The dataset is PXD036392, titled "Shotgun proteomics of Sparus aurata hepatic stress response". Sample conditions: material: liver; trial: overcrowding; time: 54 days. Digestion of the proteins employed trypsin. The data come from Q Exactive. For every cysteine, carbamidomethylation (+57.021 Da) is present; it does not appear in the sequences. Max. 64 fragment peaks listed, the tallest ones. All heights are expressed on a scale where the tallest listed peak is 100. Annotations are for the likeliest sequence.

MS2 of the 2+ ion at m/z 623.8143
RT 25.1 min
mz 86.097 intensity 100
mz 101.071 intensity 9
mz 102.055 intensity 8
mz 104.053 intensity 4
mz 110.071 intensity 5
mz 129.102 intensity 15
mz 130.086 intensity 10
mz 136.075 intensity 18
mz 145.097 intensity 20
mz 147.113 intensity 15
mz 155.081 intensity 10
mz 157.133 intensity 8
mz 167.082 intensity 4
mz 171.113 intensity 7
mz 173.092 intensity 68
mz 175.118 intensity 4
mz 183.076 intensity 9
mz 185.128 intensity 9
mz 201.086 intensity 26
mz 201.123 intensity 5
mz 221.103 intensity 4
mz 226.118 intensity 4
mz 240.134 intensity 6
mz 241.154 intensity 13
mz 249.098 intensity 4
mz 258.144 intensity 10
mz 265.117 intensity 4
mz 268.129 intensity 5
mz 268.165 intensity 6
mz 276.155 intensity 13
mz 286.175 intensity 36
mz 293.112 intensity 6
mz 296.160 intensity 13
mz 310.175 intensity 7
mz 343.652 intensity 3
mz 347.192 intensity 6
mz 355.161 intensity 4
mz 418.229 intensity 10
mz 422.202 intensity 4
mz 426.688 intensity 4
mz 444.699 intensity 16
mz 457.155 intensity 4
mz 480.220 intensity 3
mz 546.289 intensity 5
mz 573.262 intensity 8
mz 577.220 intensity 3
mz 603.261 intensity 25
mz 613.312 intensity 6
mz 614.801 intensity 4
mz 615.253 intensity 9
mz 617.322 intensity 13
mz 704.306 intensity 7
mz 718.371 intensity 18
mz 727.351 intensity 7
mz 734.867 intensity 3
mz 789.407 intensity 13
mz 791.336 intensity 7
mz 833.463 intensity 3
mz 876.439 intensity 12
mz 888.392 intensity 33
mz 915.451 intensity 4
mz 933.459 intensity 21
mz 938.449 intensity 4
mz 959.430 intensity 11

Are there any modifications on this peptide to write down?
No, none to report.

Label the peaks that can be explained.
147.113 → y1
276.155 → y2
347.192 → y3
418.229 → y4
546.289 → y5
617.322 → y6
718.371 → y7
789.407 → y8
876.439 → y9
933.459 → y10
201.086 → b2
129.102 → y1-18
130.086 → y1-17
258.144 → y2-18
915.451 → y10-18
183.076 → b2-18
296.160 → b3-18
102.055 → a1
173.092 → a2
286.175 → a3
157.133 → int. AL-28
171.113 → int. LG
185.128 → int. AL
86.097 → immonium L/I
101.071 → immonium Q

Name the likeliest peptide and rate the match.
EALGSATAQAAEK (confidence 99%)

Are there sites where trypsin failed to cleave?
Missed cleavages: none.

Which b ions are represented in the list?
b2.

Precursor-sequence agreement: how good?
The error is -4.8 ppm relative to the theoretical m/z of 623.8173.